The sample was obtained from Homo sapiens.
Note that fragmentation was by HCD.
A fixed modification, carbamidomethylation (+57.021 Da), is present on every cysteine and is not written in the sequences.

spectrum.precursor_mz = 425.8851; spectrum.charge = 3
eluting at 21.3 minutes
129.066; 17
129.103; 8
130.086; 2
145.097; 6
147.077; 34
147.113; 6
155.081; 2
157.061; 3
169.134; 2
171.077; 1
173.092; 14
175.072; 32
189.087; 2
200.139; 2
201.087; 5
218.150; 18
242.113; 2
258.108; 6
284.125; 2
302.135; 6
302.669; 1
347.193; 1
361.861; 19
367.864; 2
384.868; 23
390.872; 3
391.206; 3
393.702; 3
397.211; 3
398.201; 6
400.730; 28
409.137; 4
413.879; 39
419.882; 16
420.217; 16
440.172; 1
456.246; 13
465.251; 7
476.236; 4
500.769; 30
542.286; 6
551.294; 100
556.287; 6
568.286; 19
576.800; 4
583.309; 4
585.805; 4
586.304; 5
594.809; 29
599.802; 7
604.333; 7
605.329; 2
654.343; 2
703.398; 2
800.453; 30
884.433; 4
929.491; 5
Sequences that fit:
* SSTAEPVKEEAK (confidence 99%)
Modified residues: none
Formula: C53H90N14O22
Mass error: -1.5 ppm
Matched intensity: 74%
Protein: Receptor-type tyrosine-protein phosphatase alpha (PTPRA, P18433)
Residues: 37-48
Observed mass: 1274.633 Da
Order taken from the database: none
Annotation: 129.103 y1-H2O, 130.086 y1-NH3, 145.097 TA-CO internal, 147.077 a2, 147.113 y1, 155.081 TA-H2O internal, 157.061 b2-H2O, 171.077 ST-H2O internal, 173.092 TA internal, 175.072 b2, 189.087 ST internal, 200.139 y2-H2O, 201.087 AE internal, 218.150 y2, 258.108 b3-H2O, 284.125 TAE-H2O internal, 302.135 TAE internal, 302.669 y5 2+, 347.193 y3, 367.864 y10 3+, 397.211 AEPV internal, 400.730 y7 2+, 419.882 p-H2O 3+, 420.217 p-H2O 3+ isotope, 456.246 y8-H2O 2+, 465.251 y8 2+, 476.236 y4, 500.769 y9 2+, 542.286 y10-H2O 2+, 551.294 y10 2+, 583.309 PVKEE internal, 585.805 y11-H2O 2+, 586.304 y11-H2O 2+ isotope, 594.809 y11 2+, 604.333 y5, 654.343 PVKEEA internal, 703.398 y6, 800.453 y7, 929.491 y8